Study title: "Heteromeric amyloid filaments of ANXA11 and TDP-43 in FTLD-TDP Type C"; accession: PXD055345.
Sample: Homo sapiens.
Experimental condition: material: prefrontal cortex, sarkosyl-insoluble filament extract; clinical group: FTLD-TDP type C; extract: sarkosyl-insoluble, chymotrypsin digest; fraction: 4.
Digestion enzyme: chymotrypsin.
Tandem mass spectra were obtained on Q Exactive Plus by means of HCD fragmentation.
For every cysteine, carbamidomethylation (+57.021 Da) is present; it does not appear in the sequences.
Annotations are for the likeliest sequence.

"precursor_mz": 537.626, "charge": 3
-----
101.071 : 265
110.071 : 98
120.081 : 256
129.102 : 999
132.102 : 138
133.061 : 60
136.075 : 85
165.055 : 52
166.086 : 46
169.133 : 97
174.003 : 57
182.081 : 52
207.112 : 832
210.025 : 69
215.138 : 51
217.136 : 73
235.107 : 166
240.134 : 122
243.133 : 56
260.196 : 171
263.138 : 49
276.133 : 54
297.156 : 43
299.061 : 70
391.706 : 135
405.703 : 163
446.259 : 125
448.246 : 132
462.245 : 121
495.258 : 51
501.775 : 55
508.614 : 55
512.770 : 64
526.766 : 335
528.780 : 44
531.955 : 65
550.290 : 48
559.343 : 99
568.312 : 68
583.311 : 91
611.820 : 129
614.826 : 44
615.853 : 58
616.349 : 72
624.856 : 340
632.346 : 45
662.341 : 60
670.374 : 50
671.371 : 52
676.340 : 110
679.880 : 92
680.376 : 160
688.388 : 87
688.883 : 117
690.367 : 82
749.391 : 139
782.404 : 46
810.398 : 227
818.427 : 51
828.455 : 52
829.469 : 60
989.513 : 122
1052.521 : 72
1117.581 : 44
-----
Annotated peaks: 101.071: imm. Q, 110.071: imm. H, 120.081: imm. F, 132.102: y1, 207.112: a2, 215.138: LE-CO internal, 235.107: b2, 243.133: LE internal, 260.196: y2, 276.133: FQ internal, 405.703: b7 2+, 446.259: y4, 462.245: b8 2+, 508.614: y13 3+, 526.766: b9 2+, 531.955: precursor-NH3 3+, 559.343: y5, 583.311: b10 2+, 611.820: b11 2+, 615.853: y11-H2O 2+, 616.349: y11-H2O 2+ M+1, 624.856: y11 2+, 670.374: y6-H2O, 676.340: b12 2+, 679.880: y12-H2O 2+, 680.376: y12-NH3 2+, 688.388: y6, 688.883: y12 2+, 690.367: PRGHLE internal, 782.404: a7, 810.398: b7, 1052.521: b9
Assignment: SFQPRGHLEIGEKL (firm, 99%)
Chemical formula: C72H115N21O21
Theoretical neutral mass: 1609.8576 Da
Matched intensity: 60%
Backbone bonds with an ion: 10 of 13
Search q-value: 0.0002
Protein match: Serine--tRNA ligase, mitochondrial (SARS2, Q9NP81)
Position in protein: 199-212
Species: Homo sapiens